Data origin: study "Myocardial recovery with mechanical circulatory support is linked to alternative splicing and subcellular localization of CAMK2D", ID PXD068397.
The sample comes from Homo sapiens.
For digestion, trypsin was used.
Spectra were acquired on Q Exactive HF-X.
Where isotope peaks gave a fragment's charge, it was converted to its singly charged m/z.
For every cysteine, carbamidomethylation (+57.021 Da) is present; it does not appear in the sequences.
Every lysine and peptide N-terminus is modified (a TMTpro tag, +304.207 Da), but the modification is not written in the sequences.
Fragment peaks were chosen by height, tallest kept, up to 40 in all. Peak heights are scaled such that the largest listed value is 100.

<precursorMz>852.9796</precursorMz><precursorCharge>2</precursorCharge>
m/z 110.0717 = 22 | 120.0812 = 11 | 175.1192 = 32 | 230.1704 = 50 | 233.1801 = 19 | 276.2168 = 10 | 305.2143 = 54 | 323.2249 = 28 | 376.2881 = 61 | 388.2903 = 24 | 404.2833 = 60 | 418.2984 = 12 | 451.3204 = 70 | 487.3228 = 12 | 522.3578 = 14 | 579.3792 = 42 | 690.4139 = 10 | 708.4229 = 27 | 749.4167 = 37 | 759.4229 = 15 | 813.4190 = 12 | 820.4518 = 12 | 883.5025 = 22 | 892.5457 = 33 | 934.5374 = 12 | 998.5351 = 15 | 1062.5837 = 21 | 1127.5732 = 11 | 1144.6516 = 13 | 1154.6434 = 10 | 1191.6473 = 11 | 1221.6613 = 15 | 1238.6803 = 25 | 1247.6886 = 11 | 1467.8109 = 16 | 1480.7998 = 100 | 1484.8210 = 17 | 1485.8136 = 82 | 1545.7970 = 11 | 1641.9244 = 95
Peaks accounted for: 451.3204 y1 +K, 579.3792 y2 +Q, 708.4229 y3 +E, 892.5457 y5 +AL, 1154.6434 y7 +FD, 404.2833 b1 +V, 813.4190 b4 +M(ox)FD, 690.4139 y3-H2O, 487.3228 b2-CH4SO, 749.4167 b4-CH4SO, 820.4518 b5-CH4SO, 1062.5837 b7-CH4SO, 376.2881 a1, 120.0812 immonium F, 305.2143 cleaved tag
Putative peptide: VM(ox)FDALEQK
Reliability: 0.99
Mods: oxidation on M2
Calculated mass: 1703.9413 Da
Precursor mass error: +1.9 ppm
Bonds covered: 6 of 8
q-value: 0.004
From protein: Ubiquitin carboxyl-terminal hydrolase 47 (USP47, Q96K76)
Residues: 279-287
Taxon: Homo sapiens
Measured neutral mass: 1703.945 Da